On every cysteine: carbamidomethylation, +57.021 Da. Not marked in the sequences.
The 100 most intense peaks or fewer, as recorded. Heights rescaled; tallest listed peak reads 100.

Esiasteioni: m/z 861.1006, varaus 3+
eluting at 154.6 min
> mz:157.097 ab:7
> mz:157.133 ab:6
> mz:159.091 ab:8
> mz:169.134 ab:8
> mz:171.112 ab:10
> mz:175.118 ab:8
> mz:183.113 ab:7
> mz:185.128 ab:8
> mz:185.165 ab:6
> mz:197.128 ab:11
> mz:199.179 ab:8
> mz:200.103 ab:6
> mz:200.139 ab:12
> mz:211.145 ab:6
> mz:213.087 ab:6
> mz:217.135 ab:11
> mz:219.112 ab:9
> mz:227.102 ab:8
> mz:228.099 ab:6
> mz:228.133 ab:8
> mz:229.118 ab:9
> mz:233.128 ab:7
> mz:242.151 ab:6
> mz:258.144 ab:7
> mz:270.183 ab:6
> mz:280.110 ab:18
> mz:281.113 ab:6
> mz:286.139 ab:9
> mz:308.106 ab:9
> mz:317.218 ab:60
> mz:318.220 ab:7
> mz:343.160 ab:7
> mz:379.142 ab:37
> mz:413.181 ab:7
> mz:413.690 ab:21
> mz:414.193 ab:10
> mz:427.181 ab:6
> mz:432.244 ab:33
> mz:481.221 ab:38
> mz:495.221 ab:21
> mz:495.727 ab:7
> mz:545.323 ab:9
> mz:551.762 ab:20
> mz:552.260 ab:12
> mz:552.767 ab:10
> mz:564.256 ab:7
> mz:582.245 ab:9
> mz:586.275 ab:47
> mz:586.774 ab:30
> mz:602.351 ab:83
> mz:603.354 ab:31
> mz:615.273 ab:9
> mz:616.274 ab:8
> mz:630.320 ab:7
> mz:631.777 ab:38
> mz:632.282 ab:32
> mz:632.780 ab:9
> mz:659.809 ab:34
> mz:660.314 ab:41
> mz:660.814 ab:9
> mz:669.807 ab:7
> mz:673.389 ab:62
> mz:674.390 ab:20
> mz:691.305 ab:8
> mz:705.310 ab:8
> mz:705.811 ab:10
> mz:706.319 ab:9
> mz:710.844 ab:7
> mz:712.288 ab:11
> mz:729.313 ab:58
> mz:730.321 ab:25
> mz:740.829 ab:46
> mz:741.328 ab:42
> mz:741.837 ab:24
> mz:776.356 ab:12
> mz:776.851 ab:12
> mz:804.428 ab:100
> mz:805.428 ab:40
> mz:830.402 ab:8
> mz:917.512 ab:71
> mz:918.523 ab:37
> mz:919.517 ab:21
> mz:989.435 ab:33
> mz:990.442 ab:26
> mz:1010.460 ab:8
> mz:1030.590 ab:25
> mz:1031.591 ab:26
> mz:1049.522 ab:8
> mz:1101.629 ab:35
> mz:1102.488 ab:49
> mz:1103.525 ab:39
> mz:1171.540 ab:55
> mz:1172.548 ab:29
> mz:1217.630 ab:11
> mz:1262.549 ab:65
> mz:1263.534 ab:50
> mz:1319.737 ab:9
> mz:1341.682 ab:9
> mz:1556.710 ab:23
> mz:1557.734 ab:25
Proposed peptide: FPDPSANPYLCFAALLMAGLDGIK (confidence 0.95)
Modified residues: only the fixed ones
Molecular formula: C119H181N27O33S2
Monoisotopic mass: 2580.2757 Da
Error: +1.7 ppm
Taxon: Ruegeria pomeroyi
Precursor neutral mass: 2580.280 Da
Matched peaks:
157.133 int(AL-CO)
171.112 int(GL)
185.128 int(AL)
213.087 int(PD)
217.135 a2
219.112 int(FA)
229.118 int(LD)
242.151 int(AGL)
280.110 int(CF-CO)
281.113 int(CF-CO) M+1
286.139 int(GLD)
308.106 int(CF)
317.218 y3
318.220 y3 M+1
343.160 int(GLDG)
379.142 int(CFA)
432.244 y4
545.323 y5
602.351 y6
603.354 y6 M+1
615.273 b6
616.274 b6 M+1
673.389 y7
674.390 y7 M+1
712.288 b7-NH3
729.313 b7
730.321 b7 M+1
804.428 y8
805.428 y8 M+1
917.512 y9
918.523 y9 M+1
989.435 b9
990.442 b9 M+1
1030.590 y10
1031.591 y10 M+1
1101.629 y11
1262.549 b11
1319.737 y13

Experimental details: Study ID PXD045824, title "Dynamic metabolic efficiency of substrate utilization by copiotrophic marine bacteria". The study's record names Alteromonas macleodii and Ruegeria pomeroyi DSS-3. Conditions of this sample: strain: DSS-3; material: cells; medium: glucose + acetate. The sample was digested using trypsin. Acquisition instrument: Orbitrap Fusion.